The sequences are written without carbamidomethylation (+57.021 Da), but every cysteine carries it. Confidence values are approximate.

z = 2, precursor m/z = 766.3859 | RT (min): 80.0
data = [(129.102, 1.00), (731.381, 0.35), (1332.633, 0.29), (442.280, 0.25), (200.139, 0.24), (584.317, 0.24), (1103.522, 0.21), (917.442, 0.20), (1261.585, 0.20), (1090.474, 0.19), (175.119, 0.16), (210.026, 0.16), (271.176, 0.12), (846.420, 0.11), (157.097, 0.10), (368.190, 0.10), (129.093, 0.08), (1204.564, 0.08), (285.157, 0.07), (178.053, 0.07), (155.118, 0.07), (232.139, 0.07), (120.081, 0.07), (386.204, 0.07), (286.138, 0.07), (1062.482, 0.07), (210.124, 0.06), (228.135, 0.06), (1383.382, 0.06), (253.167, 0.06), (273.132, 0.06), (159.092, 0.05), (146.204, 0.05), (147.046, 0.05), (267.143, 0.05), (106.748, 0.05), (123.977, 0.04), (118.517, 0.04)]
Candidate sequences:
1. AKAGTWADFPAGSPR (99%)
Mods: none; Theoretical neutral mass: 1530.7579 Da; Mass error: -0.4 ppm; Share of listed intensity explained: 45%; Backbone bonds with an ion: 9 of 14; From protein: Dnaj-like protein (LtaPh_3011400, A0A640KMY6); Precursor neutral mass: 1530.757 Da
Fragment annotation: immonium F at 120.081 | immonium W at 159.092 | y1 at 175.119 | b2 at 200.139 | b3-H2O at 253.167 | b3 at 271.176 | y6 at 584.317 | y7 at 731.381 | y8 at 846.420 | y9 at 917.442 | y10 at 1103.522 | y11 at 1204.564 | y12 at 1261.585 | y13 at 1332.633

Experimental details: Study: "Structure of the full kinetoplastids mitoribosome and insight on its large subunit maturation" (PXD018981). The study's record names Leishmania tarentolae and Trypanosoma cruzi cruzi. Proteins were proteolysed with trypsin. Instrument: Q Exactive, HCD.